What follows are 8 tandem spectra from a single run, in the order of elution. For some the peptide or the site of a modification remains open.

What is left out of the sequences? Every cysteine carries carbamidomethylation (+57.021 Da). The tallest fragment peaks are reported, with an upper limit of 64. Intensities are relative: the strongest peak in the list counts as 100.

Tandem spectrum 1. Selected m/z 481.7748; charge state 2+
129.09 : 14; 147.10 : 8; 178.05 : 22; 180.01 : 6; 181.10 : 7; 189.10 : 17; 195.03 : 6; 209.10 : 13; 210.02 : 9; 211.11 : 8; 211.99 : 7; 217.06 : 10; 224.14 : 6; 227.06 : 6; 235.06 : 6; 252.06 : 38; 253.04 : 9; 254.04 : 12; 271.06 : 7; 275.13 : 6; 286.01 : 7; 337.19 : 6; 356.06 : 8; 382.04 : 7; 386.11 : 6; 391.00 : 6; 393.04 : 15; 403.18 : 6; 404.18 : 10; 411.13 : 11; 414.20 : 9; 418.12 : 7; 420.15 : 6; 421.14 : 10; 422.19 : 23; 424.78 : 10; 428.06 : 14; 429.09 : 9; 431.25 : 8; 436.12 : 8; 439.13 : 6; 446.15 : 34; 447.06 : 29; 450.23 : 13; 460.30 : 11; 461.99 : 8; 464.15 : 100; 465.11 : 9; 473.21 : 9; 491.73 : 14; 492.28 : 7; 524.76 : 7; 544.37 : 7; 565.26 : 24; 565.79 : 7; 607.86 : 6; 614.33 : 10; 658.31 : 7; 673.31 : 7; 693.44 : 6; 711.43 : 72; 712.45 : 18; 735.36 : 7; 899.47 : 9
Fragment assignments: 711.43 = y6 | 252.06 = b2 | 446.15 = b4 | 712.45 = y6 isotope | 129.09 = y1-H2O | 428.06 = b4-H2O | 614.33 = y5 | 424.78 = y7²⁺ | 147.10 = y1 | 224.14 = a2 | 275.13 = y2 | 693.44 = y6-H2O
Shortlist:
#1 (+43.01)-AHPPELKK (confidence 80%)

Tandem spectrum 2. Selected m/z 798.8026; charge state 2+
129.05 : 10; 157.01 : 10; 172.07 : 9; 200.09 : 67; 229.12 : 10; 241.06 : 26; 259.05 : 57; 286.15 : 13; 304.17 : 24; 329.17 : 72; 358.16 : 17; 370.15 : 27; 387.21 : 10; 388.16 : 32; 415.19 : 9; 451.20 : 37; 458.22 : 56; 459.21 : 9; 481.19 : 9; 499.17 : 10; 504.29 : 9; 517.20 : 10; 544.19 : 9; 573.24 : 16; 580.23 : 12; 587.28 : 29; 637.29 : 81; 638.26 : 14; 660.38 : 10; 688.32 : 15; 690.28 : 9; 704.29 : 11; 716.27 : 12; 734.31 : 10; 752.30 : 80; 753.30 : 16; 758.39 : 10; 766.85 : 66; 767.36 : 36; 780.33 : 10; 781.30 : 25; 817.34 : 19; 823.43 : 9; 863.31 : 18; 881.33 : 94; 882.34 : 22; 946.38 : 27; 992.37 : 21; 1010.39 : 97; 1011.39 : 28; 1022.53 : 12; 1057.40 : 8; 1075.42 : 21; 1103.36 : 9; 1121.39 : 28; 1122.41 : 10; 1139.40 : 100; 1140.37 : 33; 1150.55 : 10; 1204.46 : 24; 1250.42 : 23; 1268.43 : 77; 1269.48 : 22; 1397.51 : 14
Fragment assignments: 1139.40 = y9 | 1010.39 = y8 | 881.33 = y7 | 637.29 = y5 | 752.30 = y6 | 1268.43 = y10 | 329.17 = b3 | 200.09 = b2 | 458.22 = b4 | 451.20 = y3 | 1140.37 = y9 isotope | 587.28 = b5 | 1011.39 = y8 isotope | 1121.39 = y9-H2O | 304.17 = y2 | 1250.42 = y10-H2O | 882.34 = y7 isotope | 1269.48 = y10 isotope | 992.37 = y8-H2O | 817.34 = a7 | 863.31 = y7-H2O | 753.30 = y6 isotope | 688.32 = a6 | 1397.51 = y11 | 638.26 = y5 isotope | 286.15 = y2-H2O | 716.27 = b6 | 580.23 = y4 | 734.31 = y6-H2O | 172.07 = a2 | 459.21 = b4 isotope
Shortlist:
#1 (+43.01)-GVEEEEEDGEM(+15.99)RE (confidence 90%)
Formula: C60H93N17O32S; Mass error: +0.8 ppm; Matched intensity: 67%; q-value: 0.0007; Protein: Small nuclear ribonucleoprotein F (SNRPF, P62306); Position in protein: 74-86; Species: Homo sapiens; Residues whose order the peaks leave open: G1-V2, R12-E13

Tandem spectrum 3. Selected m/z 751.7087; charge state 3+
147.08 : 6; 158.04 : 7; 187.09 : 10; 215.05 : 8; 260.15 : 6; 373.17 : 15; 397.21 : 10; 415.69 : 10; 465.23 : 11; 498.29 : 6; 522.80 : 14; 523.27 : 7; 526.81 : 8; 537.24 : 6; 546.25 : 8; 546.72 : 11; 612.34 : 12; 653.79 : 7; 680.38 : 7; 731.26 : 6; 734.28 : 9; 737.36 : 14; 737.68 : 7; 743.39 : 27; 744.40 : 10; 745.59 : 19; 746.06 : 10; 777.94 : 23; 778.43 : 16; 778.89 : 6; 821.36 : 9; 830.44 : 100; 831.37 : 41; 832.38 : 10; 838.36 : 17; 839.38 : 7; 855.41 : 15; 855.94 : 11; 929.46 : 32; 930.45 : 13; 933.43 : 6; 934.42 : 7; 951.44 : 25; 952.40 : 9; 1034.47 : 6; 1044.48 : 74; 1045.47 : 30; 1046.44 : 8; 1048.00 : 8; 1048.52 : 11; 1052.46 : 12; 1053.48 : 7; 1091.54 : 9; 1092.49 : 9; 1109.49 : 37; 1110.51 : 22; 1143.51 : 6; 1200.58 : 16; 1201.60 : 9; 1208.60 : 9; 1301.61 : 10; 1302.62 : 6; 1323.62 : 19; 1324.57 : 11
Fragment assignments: none made
Shortlist: none found

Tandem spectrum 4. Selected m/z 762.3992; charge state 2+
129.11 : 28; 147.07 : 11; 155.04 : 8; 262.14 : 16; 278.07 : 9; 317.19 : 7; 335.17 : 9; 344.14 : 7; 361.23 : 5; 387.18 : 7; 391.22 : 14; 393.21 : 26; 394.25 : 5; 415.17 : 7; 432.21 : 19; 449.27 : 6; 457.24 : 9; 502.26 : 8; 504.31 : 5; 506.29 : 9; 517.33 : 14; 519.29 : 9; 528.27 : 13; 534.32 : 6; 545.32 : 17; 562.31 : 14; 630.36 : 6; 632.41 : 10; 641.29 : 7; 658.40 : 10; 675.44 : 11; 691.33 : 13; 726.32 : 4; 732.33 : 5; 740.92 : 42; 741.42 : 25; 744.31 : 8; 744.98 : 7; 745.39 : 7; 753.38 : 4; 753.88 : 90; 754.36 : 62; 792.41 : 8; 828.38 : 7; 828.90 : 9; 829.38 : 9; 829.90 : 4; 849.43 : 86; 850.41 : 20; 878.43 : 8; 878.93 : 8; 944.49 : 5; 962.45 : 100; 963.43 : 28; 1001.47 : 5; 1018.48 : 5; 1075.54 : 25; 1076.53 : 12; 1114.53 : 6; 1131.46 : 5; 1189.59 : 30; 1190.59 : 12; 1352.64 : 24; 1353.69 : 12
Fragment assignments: 962.45 = y9 | 753.88 = precursor-H2O²⁺ | 849.43 = y8 | 754.36 = precursor-NH3²⁺ | 1189.59 = y11 | 129.11 = y1-H2O | 963.43 = y9 isotope | 393.21 = y3 | 1075.54 = y10 | 1352.64 = y12 | 850.41 = y8 isotope | 432.21 = b3-NH3 | 545.32 = b4-NH3 | 262.14 = y2 | 562.31 = b4 | 691.33 = y6 | 1076.53 = y10 isotope | 1353.69 = y12 isotope | 1190.59 = y11 isotope | 675.44 = b5 | 147.07 = y1 | 658.40 = b5-NH3 | 506.29 = y4 | 335.17 = b2 | 792.41 = y7 | 317.19 = b2-H2O | 534.32 = a4 | 1114.53 = b10-NH3 | 449.27 = b3 | 1018.48 = b9 | 944.49 = y9-H2O | 732.33 = b6 | 1001.47 = b9-NH3 | 394.25 = y3 isotope | 1131.46 = b10
Shortlist:
#1 (+43.01)-KYNILGTNAIMDK (confidence 90%)
Formula: C66H110N18O21S; Mass error: +1.6 ppm; Matched intensity: 73%; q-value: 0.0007; Protein: Heterogeneous nuclear ribonucleoprotein U-like protein 1 (HNRNPUL1, Q9BUJ2); Position in protein: 449-461; Species: Homo sapiens; Residues whose order the peaks leave open: N8-A9

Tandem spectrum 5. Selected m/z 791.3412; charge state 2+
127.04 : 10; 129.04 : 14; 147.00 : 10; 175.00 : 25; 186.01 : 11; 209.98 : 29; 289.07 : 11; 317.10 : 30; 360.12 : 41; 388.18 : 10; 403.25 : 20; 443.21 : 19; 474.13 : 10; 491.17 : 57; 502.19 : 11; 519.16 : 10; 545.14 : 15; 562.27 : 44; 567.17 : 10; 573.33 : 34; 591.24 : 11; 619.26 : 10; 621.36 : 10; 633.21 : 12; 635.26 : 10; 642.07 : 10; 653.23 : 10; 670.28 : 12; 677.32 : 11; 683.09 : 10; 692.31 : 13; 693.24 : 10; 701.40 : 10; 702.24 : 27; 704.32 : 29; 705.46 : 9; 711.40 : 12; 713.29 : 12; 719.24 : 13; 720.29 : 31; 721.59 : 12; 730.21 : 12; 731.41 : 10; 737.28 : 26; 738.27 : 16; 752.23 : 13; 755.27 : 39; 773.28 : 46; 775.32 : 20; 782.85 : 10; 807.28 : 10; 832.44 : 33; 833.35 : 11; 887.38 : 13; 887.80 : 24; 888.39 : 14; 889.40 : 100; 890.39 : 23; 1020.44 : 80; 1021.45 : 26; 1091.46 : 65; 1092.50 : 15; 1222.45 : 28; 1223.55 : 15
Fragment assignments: 889.40 = y9 | 1020.44 = y10 | 1091.46 = y11 | 491.17 = b4 | 562.27 = b5 | 360.12 = b3 | 573.33 = y5 | 832.44 = y8 | 704.32 = y6 | 1222.45 = y12 | 1021.45 = y10 isotope | 175.00 = b1 or y1 | 890.39 = y9 isotope | 403.25 = y3 | 775.32 = y7 | 1223.55 = y12 isotope | 545.14 = b5-NH3 | 1092.50 = y11 isotope | 289.07 = y2 | 833.35 = y8 isotope | 693.24 = b6 | 807.28 = b8 | 388.18 = y7²⁺ | 474.13 = b4-NH3 | 147.00 = a1 | 705.46 = y6 isotope
Shortlist:
#1 (+43.01)-MGQMAMGGAMGINNR (confidence 85%)
Formula: C60H104N22O20S4; Mass error: -0.1 ppm; Matched intensity: 56%; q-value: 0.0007; Protein: Non-POU domain-containing octamer-binding protein (NONO, Q15233); Position in protein: 384-398; Species: Homo sapiens; Residues whose order the peaks leave open: M1-Q3, G11-I12, N14-R15

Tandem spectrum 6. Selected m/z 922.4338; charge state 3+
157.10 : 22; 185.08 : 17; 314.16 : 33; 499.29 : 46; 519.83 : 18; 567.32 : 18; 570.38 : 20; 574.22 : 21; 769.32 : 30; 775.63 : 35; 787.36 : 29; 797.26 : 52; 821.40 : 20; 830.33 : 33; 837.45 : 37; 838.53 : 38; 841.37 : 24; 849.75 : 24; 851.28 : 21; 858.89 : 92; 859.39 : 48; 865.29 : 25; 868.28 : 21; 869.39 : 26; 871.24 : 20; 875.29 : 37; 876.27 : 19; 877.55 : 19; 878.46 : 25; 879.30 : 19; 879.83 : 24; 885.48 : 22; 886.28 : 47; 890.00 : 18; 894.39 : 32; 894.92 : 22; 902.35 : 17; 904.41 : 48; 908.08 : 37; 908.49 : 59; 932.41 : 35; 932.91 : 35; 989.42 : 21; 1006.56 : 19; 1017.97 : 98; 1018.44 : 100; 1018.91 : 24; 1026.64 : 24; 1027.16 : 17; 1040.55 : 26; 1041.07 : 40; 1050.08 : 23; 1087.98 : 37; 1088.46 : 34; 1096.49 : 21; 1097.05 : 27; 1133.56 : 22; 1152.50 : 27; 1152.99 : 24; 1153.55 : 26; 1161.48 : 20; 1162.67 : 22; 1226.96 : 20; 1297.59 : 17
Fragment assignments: 1018.44 = y23²⁺ | 858.89 = y20²⁺ | 499.29 = y5 | 932.91 = y21²⁺ | 1088.46 = b10-H2O | 314.16 = b3 | 830.33 = y19²⁺ | 157.10 = a2 or y1-H2O | 574.22 = b5 | 989.42 = y22²⁺ or y12-NH3 | 1096.49 = y24²⁺ | 821.40 = y9 | 570.38 = y6 | 1161.48 = y25²⁺ | 1226.96 = y26²⁺ | 1006.56 = y12 | 1297.59 = y15 | 185.08 = b2 | 902.35 = b8
Shortlist:
#1 AIEMER(+0.98)GNFGGSFAGSFGGAGGHAPGVAR (confidence 75%)
#2 AIEMERGN(+0.98)FGGSFAGSFGGAGGHAPGVAR (confidence 15%)
The site of the modification is ambiguous.
Protein: Heterogeneous nuclear ribonucleoprotein M (HNRNPM, P52272); Position in protein: 622-650; Species: Homo sapiens

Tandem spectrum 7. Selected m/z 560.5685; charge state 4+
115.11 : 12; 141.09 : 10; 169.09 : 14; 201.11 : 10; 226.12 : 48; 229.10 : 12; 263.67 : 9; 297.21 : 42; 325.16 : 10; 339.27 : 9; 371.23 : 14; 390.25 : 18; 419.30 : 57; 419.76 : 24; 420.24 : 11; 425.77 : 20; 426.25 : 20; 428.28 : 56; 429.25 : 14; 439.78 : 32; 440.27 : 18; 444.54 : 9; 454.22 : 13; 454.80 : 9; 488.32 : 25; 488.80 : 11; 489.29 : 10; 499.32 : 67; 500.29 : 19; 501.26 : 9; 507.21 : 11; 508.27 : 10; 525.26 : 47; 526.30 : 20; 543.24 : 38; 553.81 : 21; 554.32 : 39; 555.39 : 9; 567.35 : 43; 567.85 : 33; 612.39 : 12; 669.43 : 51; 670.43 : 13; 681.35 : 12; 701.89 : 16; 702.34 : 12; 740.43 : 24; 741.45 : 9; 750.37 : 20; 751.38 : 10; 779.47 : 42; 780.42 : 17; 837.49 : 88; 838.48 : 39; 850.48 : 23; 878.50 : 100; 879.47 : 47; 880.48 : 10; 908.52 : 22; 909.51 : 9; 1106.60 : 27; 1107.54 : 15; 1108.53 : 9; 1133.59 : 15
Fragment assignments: 878.50 = b10 | 837.49 = y9 | 499.32 = y5 | 419.30 = y9²⁺ | 428.28 = y4 | 669.43 = y7 | 879.47 = b10 isotope | 567.35 = y12²⁺ | 779.47 = b9 | 838.48 = y9 isotope | 554.32 = b6 | 439.78 = b10²⁺ | 1106.60 = b12 | 488.32 = b11²⁺ | 740.43 = y8 | 850.48 = a10 | 908.52 = y10 | 553.81 = b12²⁺ | 750.37 = b16²⁺ | 500.29 = y5 isotope | 390.25 = b9²⁺ | 780.42 = b9 isotope | 701.89 = b15²⁺ | 1133.59 = y12 | 1107.54 = b12 isotope | 429.25 = y4 isotope | 371.23 = y3 | 670.43 = y7 isotope | 115.11 = a2 | 612.39 = y6 | 681.35 = y14²⁺ | 555.39 = b6 isotope | 741.45 = y8 isotope | 909.51 = y10 isotope | 454.80 = y10²⁺
Shortlist:
#1 AAGR(+28.03)GIPAGVPMPQAPAGLAGPVR (confidence 75%)

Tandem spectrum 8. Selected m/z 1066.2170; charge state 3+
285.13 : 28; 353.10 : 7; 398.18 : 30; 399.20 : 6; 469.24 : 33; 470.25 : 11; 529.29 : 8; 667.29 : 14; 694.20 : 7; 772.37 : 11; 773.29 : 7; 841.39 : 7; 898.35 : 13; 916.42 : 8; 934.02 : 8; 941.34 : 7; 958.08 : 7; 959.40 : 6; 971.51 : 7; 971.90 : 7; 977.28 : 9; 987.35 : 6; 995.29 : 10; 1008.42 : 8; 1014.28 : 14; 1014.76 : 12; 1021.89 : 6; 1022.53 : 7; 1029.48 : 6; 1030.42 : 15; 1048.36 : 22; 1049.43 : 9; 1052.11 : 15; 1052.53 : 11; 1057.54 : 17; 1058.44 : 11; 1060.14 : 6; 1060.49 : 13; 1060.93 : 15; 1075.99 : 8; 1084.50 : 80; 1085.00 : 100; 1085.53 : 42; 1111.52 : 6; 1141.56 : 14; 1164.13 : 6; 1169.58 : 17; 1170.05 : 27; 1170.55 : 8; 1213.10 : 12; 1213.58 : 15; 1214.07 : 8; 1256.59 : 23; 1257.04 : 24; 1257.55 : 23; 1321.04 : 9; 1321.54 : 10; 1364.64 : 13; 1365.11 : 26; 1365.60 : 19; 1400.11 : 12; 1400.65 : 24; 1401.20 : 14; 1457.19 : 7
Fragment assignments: 1085.00 = y19²⁺ | 469.24 = b4 | 398.18 = b3 | 285.13 = b2 | 1170.05 = y21²⁺ | 1365.11 = y25²⁺ | 1257.04 = y23²⁺ | 1400.65 = y26²⁺ | 1057.54 = y9 | 1213.58 = y22²⁺ | 667.29 = b6-H2O | 1141.56 = y10-NH3 or y20²⁺ | 1014.28 = y28³⁺ | 1060.49 = precursor-H2O³⁺ | 898.35 = b9-H2O | 1058.44 = y9 isotope | 772.37 = b7 | 470.25 = b4 isotope | 1321.54 = y24²⁺ | 934.02 = y26³⁺ | 916.42 = b9 | 529.29 = y9²⁺ | 841.39 = b8-H2O | 1457.19 = y27²⁺ | 941.34 = b17²⁺ | 399.20 = b3 isotope | 1029.48 = b10
Shortlist:
#1 (+43.01)-IQIASESSGIPERPCVLTGTPESIEQAKR (confidence 35%)

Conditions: The sample material stems from Homo sapiens. Protease used: trypsin. Acquired on Orbitrap Fusion Lumos with HCD. Fragment m/z values are accurate only to about 0.5.